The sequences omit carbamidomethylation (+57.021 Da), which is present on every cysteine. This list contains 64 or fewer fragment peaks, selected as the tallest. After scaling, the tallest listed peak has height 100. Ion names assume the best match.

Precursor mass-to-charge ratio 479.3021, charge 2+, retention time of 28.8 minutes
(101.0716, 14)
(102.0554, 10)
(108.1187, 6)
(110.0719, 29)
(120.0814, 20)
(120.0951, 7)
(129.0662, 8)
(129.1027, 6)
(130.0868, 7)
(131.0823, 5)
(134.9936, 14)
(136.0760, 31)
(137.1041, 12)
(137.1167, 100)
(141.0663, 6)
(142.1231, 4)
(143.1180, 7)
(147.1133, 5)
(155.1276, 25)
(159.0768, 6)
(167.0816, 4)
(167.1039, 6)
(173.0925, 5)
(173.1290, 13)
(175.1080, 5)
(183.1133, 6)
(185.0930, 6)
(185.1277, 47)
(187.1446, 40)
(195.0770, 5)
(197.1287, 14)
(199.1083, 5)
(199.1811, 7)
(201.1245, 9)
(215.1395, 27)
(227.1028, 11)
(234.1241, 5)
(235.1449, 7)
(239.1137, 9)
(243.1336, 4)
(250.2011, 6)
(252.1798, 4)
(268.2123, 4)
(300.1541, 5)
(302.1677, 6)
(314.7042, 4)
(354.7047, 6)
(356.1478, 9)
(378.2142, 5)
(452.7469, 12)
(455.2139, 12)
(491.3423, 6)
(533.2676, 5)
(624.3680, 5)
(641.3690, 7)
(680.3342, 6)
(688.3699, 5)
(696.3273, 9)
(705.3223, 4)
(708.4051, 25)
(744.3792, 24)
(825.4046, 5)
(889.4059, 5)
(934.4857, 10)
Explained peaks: no assignments
Top hit: no peptide assigned
Observed mass: 956.590 Da

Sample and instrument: The sample: organism: Homo sapiens; hepatitis C virus; strain: Huh7.5; material: cell lysate streptavidin pull-down; extract: biotinylated proteins, streptavidin enrichment, in-gel trypsin digest. Enzyme used for proteolysis: trypsin. Instrument = Q Exactive; fragmentation = HCD.